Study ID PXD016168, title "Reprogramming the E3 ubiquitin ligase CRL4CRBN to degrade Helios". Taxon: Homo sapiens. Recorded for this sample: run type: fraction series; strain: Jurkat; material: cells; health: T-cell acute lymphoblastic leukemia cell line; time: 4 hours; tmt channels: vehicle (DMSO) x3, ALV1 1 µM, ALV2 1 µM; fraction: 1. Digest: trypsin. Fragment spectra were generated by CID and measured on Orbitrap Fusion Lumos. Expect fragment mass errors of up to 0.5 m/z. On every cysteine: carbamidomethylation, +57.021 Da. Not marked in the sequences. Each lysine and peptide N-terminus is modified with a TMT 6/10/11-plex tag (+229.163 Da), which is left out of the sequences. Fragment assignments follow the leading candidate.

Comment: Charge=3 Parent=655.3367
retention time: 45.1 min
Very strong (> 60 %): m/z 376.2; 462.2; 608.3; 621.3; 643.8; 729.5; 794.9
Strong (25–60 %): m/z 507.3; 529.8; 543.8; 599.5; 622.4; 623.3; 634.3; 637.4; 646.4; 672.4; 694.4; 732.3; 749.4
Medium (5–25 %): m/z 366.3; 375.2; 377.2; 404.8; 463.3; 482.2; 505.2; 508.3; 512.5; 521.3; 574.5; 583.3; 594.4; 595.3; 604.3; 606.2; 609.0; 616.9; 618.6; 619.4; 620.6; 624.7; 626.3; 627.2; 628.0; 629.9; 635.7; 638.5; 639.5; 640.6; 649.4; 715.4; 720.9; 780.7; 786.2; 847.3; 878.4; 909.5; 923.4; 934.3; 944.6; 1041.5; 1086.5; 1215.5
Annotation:
* 608.3 = b8++
* 729.5 = b10++
* 376.2 = y1
* 794.9 = b11++
* 462.2 = b6++
* 621.3 = y3
* 507.3 = y2
* 672.4 = b9++
* 749.4 = y4
* 543.8 = b7++
* 694.4 = b4
* 599.5 = b8-H2O++
* 732.3 = y4-NH3
* 622.4 = y3 13C
* 878.4 = y5
* 595.3 = b3
* 923.4 = b6
* 375.2 = y4++
* 604.3 = y3-NH3
* 404.8 = b5++
* 1086.5 = b7
* 1215.5 = b8
* 521.3 = y6++
* 635.7 = y8++
* 482.2 = b2
* 508.3 = y2 13C
* 377.2 = y1 13C
* 1041.5 = y6
* 649.4 = precursor-H2O+++
Assignment: DHLVNDYEQNMK, confident, 99%
PTMs: only the fixed ones | Monoisotopic mass: 1962.9875 Da | Precursor mass error: +0.4 ppm | Matched intensity: 60% | Bonds covered: 10 of 11 | Source protein: Centrosomal protein of 112 kDa (CEP112, Q8N8E3) | Residues whose order the peaks leave open: D1-H2